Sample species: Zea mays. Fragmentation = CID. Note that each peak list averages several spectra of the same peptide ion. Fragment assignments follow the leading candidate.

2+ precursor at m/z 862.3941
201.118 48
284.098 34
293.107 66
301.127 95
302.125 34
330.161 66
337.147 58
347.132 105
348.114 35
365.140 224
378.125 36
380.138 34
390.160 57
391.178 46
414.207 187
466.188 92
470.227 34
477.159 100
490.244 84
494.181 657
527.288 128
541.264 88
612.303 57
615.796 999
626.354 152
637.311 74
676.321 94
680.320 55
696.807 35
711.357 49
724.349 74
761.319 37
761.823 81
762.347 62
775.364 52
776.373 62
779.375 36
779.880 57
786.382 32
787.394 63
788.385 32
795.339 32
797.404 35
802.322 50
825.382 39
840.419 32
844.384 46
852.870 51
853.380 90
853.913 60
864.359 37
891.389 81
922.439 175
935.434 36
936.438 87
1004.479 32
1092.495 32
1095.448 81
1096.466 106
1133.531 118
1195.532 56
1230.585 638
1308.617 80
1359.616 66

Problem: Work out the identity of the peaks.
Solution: YE internal = 293.107; a(3) = 337.147; b(3)-H2O = 347.132; b(3)-NH3 = 348.114; b(3) = 365.140; SYE internal = 380.138; YEP internal = 390.160; y(3) = 391.178; a(4) = 466.188; b(4)-NH3 = 477.159; y(4) = 490.244; b(4) = 494.181; y(11)++ = 615.796; y(5) = 637.311; y(12)++ = 680.320; y(6) = 724.349; b(7) = 802.322; y(7) = 825.382; precursor-H2O++ = 853.380; y(8) = 922.439; y(10) = 1133.531; y(11) = 1230.585; y(12) = 1359.616

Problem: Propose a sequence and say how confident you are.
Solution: NSYEPPNPTSFVEDK
Chance of being right: 99%

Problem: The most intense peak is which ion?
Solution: m/z: 615.796 | Ion: y(11)++ | Description: the last 11 residues (PPNPTSFVEDK), charge 2+